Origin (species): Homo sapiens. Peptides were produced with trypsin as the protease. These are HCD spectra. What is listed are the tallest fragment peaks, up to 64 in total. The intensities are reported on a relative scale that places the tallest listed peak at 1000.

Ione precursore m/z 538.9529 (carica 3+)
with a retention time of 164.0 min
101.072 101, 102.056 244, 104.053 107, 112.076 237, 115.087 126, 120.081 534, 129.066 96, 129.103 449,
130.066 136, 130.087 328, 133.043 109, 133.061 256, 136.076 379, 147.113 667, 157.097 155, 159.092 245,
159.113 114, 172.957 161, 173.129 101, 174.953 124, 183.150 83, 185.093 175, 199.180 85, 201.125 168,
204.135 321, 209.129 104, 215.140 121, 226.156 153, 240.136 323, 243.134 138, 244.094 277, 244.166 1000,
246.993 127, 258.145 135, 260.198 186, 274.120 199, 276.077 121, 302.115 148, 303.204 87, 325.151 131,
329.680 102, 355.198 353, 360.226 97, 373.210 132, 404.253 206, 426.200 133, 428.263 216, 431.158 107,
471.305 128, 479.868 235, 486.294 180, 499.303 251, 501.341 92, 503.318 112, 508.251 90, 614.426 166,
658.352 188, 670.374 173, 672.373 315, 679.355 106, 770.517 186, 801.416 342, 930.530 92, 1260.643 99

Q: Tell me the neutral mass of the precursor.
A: From (m/z − 1.00728) × 3 we get 1613.837 Da.

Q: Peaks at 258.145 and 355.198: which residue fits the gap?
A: With a residue mass of 97.053, proline (P) matches the gap of 97.053.

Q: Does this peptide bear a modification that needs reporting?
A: None.

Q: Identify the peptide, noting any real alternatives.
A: GSLPSGTTIEWLEPK (confidence 0.99)

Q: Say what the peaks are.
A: Imm-E (102.056), y1-H2O (129.103), y1-NH3 (130.087), y1 (147.113), Imm-W (159.092), y2-H2O (226.156), b3-H2O (240.136), y2 (244.166), b3 (258.145), b4 (355.198), y3 (373.210), y4 (486.294), y5 (672.373), y12 2+ (679.355), y6 (801.416), y11 (1260.643)

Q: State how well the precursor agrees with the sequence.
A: m/z (calc) = 538.9506; error = +4.2 ppm.

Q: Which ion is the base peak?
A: The peak at m/z 244.166 is y2: the last 2 residues (PK), charge 1+.

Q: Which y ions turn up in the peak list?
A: y1, y2, y3, y4, y5, y6, y11 and y12.

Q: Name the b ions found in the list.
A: b3 and b4.